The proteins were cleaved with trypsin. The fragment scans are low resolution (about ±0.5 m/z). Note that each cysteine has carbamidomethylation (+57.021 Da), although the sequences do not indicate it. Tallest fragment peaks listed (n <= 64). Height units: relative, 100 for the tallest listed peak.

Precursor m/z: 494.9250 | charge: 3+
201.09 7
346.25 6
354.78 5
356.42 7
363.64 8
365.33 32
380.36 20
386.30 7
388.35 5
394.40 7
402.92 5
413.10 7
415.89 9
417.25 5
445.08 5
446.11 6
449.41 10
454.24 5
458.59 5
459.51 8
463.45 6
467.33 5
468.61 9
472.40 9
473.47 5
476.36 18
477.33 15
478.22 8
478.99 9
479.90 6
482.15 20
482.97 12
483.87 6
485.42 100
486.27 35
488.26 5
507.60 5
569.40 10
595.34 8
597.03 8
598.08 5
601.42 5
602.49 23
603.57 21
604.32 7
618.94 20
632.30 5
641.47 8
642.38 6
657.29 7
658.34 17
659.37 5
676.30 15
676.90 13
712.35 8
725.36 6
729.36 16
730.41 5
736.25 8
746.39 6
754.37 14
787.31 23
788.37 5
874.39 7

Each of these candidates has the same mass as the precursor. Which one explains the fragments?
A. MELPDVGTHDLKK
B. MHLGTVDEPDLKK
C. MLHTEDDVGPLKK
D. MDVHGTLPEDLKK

The peptide is MDVHGTLPEDLKK (D). Compare the matched b and y ions: 4 for A, 7 for B, 6 for C and 13 for D.

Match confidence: near certain, 99%
Assigned peaks:
mz,ion
346.25,b3+
365.33,y6++
388.35,y3+
472.40,y8++
569.40,y10++
618.94,y11++
632.30,y5+
676.30,y12++
712.35,y6-NH3+
729.36,y6+
730.41,y6+ 13C
754.37,b7+